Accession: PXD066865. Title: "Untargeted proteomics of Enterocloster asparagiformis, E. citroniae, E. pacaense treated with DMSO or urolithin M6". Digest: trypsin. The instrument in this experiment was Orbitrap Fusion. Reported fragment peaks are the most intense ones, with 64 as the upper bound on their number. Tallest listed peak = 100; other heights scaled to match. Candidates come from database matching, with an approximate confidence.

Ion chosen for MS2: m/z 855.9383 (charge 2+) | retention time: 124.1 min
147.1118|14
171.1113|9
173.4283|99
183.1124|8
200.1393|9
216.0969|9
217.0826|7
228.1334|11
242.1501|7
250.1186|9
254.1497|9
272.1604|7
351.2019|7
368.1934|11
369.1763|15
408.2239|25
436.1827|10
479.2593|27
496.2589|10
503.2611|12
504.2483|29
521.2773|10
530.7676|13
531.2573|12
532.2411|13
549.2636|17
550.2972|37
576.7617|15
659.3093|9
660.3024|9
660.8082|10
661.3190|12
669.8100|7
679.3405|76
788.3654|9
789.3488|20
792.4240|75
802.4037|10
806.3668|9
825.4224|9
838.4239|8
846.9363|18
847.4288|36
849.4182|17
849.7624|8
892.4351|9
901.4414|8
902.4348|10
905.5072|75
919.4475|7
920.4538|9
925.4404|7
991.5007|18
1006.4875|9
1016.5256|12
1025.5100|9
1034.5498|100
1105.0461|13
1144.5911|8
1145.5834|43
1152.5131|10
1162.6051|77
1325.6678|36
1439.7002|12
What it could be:
* LGTNYQELLEAAGGFK [0.50]
* LGTNYQELIEAAGGFK [0.50]
Peak identities (top candidate): {"1034.55": "y10+", "1162.61": "y11+", "679.34": "y7+", "792.42": "y8+", "905.51": "y9+", "1145.58": "y11-NH3+", "550.30": "y6+", "847.43": "precursor-NH3++", "1325.67": "y12+", "479.26": "y5+", "408.22": "y4+", "789.35": "b7-NH3+", "846.94": "precursor-H2O++", "549.26": "b5+", "369.18": "b4-NH3+", "147.11": "y1+", "532.24": "b5-NH3+", "1439.70": "y13+", "531.26": "b5-H2O+", "368.19": "b4-H2O+", "436.18": "int GTNY", "660.30": "b6-NH3+", "254.15": "b3-H2O+", "806.37": "b7+", "788.37": "b7-H2O+", "216.10": "int TN", "171.11": "b2+", "659.31": "b6-H2O+", "1144.59": "y11-H2O+", "901.44": "b8-H2O+", "272.16": "b3+", "919.45": "b8+", "351.20": "y3+"}